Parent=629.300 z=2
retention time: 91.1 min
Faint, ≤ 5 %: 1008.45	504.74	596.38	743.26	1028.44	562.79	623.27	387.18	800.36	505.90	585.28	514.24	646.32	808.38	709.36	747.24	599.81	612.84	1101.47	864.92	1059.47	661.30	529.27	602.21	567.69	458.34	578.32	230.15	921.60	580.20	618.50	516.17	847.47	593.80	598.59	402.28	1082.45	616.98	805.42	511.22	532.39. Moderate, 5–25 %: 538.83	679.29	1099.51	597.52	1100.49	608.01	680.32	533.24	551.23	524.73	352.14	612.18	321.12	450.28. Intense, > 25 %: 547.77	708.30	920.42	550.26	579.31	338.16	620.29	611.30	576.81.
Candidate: (+229.16)-GYEEPDRY (99%)
Modified residues: a TMT 6/10/11-plex tag on the N-terminus; Molecular formula: C53[13C]4H81N12[15N]O19; Explained intensity: 53%; Backbone bonds with an ion: 6 of 7; Organism: Rattus norvegicus; Precursor neutral mass: 1256.585 Da; Order taken from the database: G1-Y2
Marked peaks: b4 = 708.30, b6 = 920.42, y4 = 550.26, b3 = 579.31, y2 = 338.16, prec-H2O^2 = 620.29, b7^2 = 538.83, y5 = 679.29, y4-NH3 = 533.24, y2-NH3 = 321.12, b2 = 450.28, y6 = 808.38, b4 isotope = 709.36, b7-NH3 = 1059.47, y5-H2O = 661.30, b6 isotope = 921.60, b3 isotope = 580.20, b5 = 805.42

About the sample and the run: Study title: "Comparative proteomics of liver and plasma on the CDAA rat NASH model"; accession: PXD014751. The sample under study is from Rattus norvegicus. Conditions of this sample: strain: Han Wistar (RjHan:WI); time: 12 weeks on diet; diet: CDAA and CSAA animals mixed in one TMT plex. The digesting enzyme was trypsin. Acquired on Orbitrap Fusion Lumos with CID. Fragment m/z values are accurate only to about 0.5.